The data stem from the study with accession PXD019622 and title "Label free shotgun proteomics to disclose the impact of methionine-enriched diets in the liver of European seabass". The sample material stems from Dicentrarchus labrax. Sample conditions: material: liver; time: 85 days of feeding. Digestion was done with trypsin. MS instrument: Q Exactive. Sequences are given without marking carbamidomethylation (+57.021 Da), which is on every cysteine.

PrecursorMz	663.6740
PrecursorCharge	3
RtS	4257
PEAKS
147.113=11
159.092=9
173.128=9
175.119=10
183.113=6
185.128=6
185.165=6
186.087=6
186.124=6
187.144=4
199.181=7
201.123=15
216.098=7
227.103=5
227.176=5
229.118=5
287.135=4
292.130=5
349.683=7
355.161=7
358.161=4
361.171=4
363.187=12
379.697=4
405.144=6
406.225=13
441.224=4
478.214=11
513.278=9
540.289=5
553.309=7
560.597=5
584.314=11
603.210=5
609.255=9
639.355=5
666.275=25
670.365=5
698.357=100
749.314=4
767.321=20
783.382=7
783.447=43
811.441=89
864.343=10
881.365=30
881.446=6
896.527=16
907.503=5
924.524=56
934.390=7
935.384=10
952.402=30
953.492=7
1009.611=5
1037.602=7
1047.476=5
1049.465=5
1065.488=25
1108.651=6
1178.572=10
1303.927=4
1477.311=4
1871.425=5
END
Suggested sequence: RLENANILIANTGMDTDK
Confidence: secure
Precursor mass error: +0.2 ppm; Matched intensity: 79%; Backbone bonds with an ion: 13 of 17; Protein: T-complex protein 1 subunit beta (cct2, A0A8C4HNT2); Protein's organism: Dicentrarchus labrax; Order not fixed by the main ion series: R1-N4, T16-D17
Peaks accounted for:
147.113 → y1
363.187 → y3
478.214 → y4
609.255 → y5
666.275 → y6
767.321 → y7
881.365 → y8
952.402 → y9
1065.488 → y10
1178.572 → y11
513.278 → b4
584.314 → b5
698.357 → b6
349.683 → b6²⁺
811.441 → b7
406.225 → b7²⁺
924.524 → b8
1037.602 → b9
1108.651 → b10
749.314 → y7-H2O
864.343 → y8-NH3
934.390 → y9-H2O
935.384 → y9-NH3
1047.476 → y10-H2O
907.503 → b8-NH3
670.365 → a6
783.447 → a7
896.527 → a8
1009.611 → a9
185.128 → IA internal
186.087 → NA internal
199.181 → IL-CO internal
216.098 → NT internal
227.176 → IL internal
287.135 → ANT internal
405.144 → TGMD internal